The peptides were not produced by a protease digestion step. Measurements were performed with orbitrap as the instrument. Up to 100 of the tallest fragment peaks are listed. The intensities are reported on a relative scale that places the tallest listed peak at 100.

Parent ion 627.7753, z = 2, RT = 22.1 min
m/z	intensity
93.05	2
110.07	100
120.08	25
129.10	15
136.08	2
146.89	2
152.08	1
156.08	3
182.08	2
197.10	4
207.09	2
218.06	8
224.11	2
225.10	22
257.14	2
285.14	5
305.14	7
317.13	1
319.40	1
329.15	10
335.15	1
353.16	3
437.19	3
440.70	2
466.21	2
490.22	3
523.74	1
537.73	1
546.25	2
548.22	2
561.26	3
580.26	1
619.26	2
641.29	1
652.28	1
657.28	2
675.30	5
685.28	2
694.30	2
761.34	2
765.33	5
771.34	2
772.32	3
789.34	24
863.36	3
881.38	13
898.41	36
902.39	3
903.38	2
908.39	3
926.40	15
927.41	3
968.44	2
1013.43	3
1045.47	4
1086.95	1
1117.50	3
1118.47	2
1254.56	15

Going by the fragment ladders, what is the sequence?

The precursor at m/z 627.7753 with charge 2+ has a neutral mass of 1253.536 Da.

y series, reading in from the C-terminus, initial value water plus a proton (19.018):
y1 182.08: +163.06 = Y
y2 329.15: +147.07 = F
y3 466.21: +137.06 = H
y5 694.30: +228.09 = a gap that may be M + P, or N + N (this step gives no order)
y6 765.33: +71.03 = A
y7 902.39: +137.06 = H
y9 1117.50: +215.11 = a gap that may be K + S, or N + T, or Q + S (this step gives no order)
Final y -> MH+: 137.04 = H

b ladder as read from the N-terminus, with a proton (1.007) as the base:
b2 225.10: +224.09 = a gap that may be H + S (this step gives no order)
b3 353.16: +128.06 = Q
b4 490.22: +137.06 = H
b5 561.26: +71.04 = A
b6 675.30: +114.04 = N
b7 789.34: +114.04 = N
b8 926.40: +137.06 = H
MH+ less water exceeds the last b ion by 310.13, corresponding to a gap that may be F + Y (this step gives no order)

From b 225.10, y 1117.50 and the neutral mass: 87.05 = S

Peptide match HSQHANNHFY; calc. mass 1253.533 Da.

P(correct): 99%
Ion assignments:
imm. H: 110.07
imm. F: 120.08
imm. Y: 136.08
y1: 182.08
a2: 197.10
b2-H2O: 207.09
b2: 225.10
int. HF-CO: 257.14
int. HF: 285.14
y2: 329.15
b3-H2O: 335.15
b3: 353.16
int. HANN: 437.19
y3: 466.21
b4: 490.22
b5: 561.26
precursor-NH3++: 619.26
b6-H2O: 657.28
b6: 675.30
y5: 694.30
a7: 761.34
y6: 765.33
b7-H2O: 771.34
b7-NH3: 772.32
b7: 789.34
a8: 898.41
y7: 902.39
b8-H2O: 908.39
b8: 926.40
y8-NH3: 1013.43
y9: 1117.50